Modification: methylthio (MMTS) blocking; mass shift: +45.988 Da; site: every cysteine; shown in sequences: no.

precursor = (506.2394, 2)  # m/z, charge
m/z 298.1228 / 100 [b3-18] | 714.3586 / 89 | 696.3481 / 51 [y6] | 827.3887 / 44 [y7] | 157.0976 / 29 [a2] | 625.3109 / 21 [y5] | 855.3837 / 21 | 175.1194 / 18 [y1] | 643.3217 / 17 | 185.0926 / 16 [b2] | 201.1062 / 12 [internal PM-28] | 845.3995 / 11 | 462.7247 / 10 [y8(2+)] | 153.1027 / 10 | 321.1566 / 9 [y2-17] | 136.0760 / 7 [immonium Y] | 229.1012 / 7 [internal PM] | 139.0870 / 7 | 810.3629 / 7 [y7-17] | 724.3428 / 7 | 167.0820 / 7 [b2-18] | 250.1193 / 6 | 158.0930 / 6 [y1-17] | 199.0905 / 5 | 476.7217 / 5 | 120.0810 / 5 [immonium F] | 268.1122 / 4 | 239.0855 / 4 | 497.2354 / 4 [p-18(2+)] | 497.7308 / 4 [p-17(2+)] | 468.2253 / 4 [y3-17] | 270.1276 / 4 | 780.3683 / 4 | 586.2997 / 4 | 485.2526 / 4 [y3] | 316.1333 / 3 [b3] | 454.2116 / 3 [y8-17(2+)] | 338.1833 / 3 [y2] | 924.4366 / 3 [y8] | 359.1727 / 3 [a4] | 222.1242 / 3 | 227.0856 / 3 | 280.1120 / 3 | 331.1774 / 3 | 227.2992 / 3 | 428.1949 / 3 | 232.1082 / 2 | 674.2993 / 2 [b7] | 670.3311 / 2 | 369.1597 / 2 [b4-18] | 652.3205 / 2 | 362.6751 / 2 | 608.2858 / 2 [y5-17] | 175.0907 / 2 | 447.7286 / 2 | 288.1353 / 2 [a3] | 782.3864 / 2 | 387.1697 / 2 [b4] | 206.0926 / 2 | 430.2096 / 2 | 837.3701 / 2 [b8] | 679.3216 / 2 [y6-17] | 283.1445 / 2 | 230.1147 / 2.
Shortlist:
#1 SPMAGT(-h2o)FYR (confidence 65%)
Precursor neutral mass: 1010.464 Da

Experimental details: Sampled organism(s): Arabidopsis thaliana. Experimental condition: strain: Col-0; material: seedlings, 7-day-old; extract: streptavidin pull-down of biotinylated proteins, on-bead trypsin digest. The digestion used trypsin. The measurements used Orbitrap Exploris 480 as the mass spectrometer and HCD for fragmentation.